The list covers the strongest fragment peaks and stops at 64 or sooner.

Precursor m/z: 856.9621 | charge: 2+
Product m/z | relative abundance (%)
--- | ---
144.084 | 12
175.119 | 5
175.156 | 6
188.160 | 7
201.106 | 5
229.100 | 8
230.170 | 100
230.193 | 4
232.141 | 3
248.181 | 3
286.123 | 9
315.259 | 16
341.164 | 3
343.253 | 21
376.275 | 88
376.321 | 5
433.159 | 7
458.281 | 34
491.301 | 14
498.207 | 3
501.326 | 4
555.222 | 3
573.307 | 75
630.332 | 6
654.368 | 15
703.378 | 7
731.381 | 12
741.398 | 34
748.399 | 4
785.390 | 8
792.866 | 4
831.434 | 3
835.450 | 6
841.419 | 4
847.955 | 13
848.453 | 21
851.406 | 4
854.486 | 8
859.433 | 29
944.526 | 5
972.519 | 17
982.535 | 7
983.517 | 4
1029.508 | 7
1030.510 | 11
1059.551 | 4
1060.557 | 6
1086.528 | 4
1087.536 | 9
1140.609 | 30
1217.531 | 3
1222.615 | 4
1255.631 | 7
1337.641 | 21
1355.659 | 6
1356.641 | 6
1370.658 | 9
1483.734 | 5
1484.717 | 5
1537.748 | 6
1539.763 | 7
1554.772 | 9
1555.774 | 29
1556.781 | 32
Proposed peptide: (tmt)-LN(deam)DGTQISYDK(tmt)
How sure: very high, 99%
Could also be: none in contention
Modifications: a TMT 6/10/11-plex tag on the N-terminus, deamidation on N2 and a TMT 6/10/11-plex tag on K11
Elemental formula: C69[13C]8H123N15[15N]2O26
Calculated mass: 1711.9034 Da
Intensity explained: 70%
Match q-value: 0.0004
Peak labels: intact tag = 230.170, a1 = 315.259, b1 = 343.253, y1 = 376.275, b2 = 458.281, y2 = 491.301, b3 = 573.307, b4 = 630.332, y3 = 654.368, a5 = 703.378, b5 = 731.381, y4 = 741.398, b6-18 = 841.419, precursor-18(2+) = 847.955, precursor-17(2+) = 848.453, y5 = 854.486, b6 = 859.433, a7 = 944.526, b7 = 972.519, y6 = 982.535, b8 = 1059.551, b8 iso1 = 1060.557, y8 = 1140.609, b9 = 1222.615, y9 = 1255.631, b10 = 1337.641, y10 = 1370.658

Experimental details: The sample was obtained from Gallus gallus. The sample: strain: specific-pathogen-free chicken; material: bursa of Fabricius; fraction: 5. Digest: trypsin. Spectra were recorded on Q Exactive Plus using HCD fragmentation.